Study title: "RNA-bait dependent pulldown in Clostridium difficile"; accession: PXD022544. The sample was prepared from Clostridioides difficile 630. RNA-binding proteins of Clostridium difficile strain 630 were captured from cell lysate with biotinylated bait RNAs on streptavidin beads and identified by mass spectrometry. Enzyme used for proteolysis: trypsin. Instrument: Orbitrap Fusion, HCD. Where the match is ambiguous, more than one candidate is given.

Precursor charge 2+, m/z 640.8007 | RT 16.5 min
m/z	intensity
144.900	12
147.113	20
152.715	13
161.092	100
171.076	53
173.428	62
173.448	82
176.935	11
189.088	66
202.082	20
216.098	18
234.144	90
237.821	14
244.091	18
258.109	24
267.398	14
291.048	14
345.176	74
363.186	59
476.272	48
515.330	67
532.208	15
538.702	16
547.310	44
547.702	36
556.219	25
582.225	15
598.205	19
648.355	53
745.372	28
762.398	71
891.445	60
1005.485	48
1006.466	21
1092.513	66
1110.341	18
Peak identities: 147.113 [y1], 161.092 [a2], 171.076 [b2-H2O], 189.088 [b2], 202.082 [int. SN], 216.098 [int. NT], 234.144 [y2], 244.091 [int. NE], 258.109 [b3-H2O], 345.176 [y3-H2O], 363.186 [y3], 476.272 [y4], 547.310 [y5], 648.355 [y6], 745.372 [y7-NH3], 762.398 [y7], 891.445 [y8], 1005.485 [y9], 1092.513 [y10]
Call: TSSNENTAIESK
Estimated confidence: secure, 99%
Formula: C50H85N15O24
Bonds covered: 10 of 11
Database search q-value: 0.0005
Neutral mass: 1279.587 Da
Order not fixed by the main ion series: T1-S2